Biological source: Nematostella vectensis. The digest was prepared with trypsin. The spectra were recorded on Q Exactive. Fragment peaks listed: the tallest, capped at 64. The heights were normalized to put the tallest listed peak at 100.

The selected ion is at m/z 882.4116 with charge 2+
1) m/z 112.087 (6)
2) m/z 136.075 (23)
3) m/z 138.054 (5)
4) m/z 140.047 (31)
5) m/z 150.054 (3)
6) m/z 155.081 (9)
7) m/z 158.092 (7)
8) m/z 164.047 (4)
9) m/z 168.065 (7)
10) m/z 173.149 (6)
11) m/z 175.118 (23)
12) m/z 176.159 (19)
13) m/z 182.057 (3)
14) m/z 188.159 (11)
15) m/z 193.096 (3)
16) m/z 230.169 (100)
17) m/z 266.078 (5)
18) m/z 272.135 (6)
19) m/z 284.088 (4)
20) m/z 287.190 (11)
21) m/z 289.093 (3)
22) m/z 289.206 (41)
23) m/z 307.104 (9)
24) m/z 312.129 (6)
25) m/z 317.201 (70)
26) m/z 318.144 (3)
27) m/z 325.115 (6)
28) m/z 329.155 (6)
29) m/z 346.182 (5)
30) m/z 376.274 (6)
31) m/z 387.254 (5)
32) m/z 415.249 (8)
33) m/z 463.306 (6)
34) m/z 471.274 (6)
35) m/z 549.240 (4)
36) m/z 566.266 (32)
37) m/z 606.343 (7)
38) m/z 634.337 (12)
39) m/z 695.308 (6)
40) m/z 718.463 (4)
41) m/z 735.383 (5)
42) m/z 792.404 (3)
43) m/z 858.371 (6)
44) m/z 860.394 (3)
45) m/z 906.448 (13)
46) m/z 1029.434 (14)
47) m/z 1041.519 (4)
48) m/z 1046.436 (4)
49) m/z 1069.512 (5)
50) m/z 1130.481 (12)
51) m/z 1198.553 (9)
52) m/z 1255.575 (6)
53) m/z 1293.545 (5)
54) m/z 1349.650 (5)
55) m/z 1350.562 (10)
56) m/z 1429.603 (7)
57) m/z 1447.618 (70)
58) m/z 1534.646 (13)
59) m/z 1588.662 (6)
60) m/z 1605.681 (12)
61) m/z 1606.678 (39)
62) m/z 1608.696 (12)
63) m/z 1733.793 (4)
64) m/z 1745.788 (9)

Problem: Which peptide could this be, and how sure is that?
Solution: [TMT6plex]-SPGYTGNYEGYGNR
Estimated confidence: 99%

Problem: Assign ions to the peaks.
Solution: y1 at 175.118; y3 at 346.182; y5 at 566.266; y6 at 695.308; y7 at 858.371; y9 at 1029.434; y10 at 1130.481; y11 at 1293.545; y12 at 1350.562; y13 at 1447.618; b1 at 317.201; b3 at 471.274; b4 at 634.337; b5 at 735.383; b6 at 792.404; b7 at 906.448; b8 at 1069.512; b9 at 1198.553; b10 at 1255.575; y1-NH3 at 158.092; y2-NH3 at 272.135; y3-NH3 at 329.155; y5-NH3 at 549.240; y13-H2O at 1429.603; a1 at 289.206; a4 at 606.343; a8 at 1041.519; internal-PG at 155.081; internal-PGY at 318.144; immonium R-NH3 at 112.087; immonium Y at 136.075; cleaved tag at 230.169

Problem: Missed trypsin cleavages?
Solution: There are none.